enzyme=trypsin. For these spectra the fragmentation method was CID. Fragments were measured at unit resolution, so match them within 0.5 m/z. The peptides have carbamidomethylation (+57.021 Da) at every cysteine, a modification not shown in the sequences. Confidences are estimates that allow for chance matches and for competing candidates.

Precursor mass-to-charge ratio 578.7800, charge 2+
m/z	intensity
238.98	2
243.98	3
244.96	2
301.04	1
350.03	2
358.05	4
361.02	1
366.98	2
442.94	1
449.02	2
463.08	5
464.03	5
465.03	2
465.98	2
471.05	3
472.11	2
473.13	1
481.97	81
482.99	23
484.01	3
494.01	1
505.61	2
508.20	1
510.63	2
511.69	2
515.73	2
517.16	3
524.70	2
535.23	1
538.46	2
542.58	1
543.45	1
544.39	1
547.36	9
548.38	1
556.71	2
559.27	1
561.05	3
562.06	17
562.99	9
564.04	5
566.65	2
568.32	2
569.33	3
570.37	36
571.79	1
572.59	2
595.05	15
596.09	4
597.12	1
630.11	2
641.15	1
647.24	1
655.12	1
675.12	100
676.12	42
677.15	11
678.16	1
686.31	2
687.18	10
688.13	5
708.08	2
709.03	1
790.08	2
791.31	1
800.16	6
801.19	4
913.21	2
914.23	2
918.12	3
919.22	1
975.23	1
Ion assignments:
y4: 481.97
y5 +I: 595.05
y6 +L: 708.08
b4: 449.02
b5 +L: 562.06
b6 +I: 675.12
b7 +D: 790.08
b8 +Q: 918.12
y4 iso1: 482.99
y5 iso1: 596.09
b6 iso1: 676.12
y6 iso1: 709.03
b8 iso1: 919.22
Candidate peptides:
1. LGDYLIDQGY, probability 0.75
2. IGDYLIDQGY, probability 0.20
The I/L forms fit the peaks equally well.